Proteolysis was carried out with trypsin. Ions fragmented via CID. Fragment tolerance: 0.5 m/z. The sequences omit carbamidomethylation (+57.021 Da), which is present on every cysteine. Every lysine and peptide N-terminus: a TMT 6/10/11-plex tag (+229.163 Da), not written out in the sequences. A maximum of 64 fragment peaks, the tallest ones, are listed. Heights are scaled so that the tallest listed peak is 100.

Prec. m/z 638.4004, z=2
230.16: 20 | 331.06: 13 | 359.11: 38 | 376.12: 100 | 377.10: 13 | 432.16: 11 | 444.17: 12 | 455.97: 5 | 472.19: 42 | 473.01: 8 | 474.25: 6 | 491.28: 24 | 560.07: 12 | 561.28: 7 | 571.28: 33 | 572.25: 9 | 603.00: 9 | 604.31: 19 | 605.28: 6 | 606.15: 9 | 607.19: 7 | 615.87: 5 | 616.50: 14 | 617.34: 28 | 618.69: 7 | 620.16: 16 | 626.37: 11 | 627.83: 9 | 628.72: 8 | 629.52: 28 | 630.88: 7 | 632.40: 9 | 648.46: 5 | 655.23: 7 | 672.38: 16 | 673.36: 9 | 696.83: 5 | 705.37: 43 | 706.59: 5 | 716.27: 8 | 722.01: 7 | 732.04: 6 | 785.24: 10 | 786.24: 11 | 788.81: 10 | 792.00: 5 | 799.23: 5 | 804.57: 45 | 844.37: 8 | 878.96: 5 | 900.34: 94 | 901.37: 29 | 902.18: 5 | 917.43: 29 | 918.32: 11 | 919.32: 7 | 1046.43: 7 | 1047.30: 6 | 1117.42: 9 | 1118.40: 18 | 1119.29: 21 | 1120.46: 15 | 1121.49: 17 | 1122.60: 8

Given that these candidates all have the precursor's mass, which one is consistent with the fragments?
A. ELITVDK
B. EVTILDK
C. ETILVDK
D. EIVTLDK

Final answer: D, EIVTLDK. b and y ions that find a matching peak: 8 for A, 8 for B, 6 for C and 12 for D.

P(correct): 0.99
Assigned peaks: y1 at 376.12, y2 at 491.28, y3 at 604.31, y4 at 705.37, y5 at 804.57, y6 at 917.43, b1 at 359.11, b2 at 472.19, b3 at 571.28, b4 at 672.38, b6 at 900.34, a1 at 331.06, a2 at 444.17, precursor-H2O 2+ at 629.52, y1 M+1 at 377.10, b2 M+1 at 473.01, b3 M+1 at 572.25, y3 M+1 at 605.28, b4 M+1 at 673.36, b6 M+1 at 901.37, y6 M+1 at 918.32